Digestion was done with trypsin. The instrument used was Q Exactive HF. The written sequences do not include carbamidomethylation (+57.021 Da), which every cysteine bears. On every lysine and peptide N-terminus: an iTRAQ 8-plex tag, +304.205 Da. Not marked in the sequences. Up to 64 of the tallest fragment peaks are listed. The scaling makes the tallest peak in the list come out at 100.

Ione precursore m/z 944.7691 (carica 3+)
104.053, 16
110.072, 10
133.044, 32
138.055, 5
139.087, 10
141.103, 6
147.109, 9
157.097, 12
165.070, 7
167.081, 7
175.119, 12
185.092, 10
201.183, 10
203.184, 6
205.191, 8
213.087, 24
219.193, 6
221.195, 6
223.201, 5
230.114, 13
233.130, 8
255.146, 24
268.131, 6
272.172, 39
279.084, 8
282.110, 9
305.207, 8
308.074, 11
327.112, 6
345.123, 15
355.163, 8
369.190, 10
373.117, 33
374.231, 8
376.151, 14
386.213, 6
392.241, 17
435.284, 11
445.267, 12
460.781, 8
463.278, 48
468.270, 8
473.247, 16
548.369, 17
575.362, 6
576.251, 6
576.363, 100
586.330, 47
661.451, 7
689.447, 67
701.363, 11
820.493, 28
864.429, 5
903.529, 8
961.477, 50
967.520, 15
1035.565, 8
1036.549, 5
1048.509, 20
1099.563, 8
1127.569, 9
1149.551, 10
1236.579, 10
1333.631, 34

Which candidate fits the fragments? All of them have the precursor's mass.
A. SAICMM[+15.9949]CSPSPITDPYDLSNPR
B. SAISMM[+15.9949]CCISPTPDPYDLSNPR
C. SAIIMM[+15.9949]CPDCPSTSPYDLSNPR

SAIIMM[+15.9949]CPDCPSTSPYDLSNPR, candidate C. Match counts for b and y ions: 11 for A, 11 for B and 19 for C.

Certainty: 0.98
Fragment matches: 104.053 [M immonium] | 133.044 [C(cam) immonium] | 157.097 [int PS-CO] | 167.081 [int PS-H2O] | 175.119 [y1] | 185.092 [int PS] | 213.087 [int PD] | 255.146 [y2-NH3] | 272.172 [y2] | 279.084 [int MM[+15.9949]] | 308.074 [int M[+15.9949]C] | 327.112 [int CPS-H2O] | 345.123 [int CPS] | 369.190 [y3-NH3] | 373.117 [int CPD] | 376.151 [int PYD] | 386.213 [y3] | 392.241 [b1] | 435.284 [a2] | 445.267 [b2-H2O] | 463.278 [b2] | 473.247 [y4] | 548.369 [a3] | 576.363 [b3] | 586.330 [y5] | 661.451 [a4] | 689.447 [b4] | 701.363 [y6] | 820.493 [b5] | 864.429 [y7] | 903.529 [b6-CH4SO] | 961.477 [y8] | 967.520 [b6] | 1048.509 [y9] | 1099.563 [a7] | 1127.569 [b7] | 1149.551 [y10] | 1236.579 [y11] | 1333.631 [y12]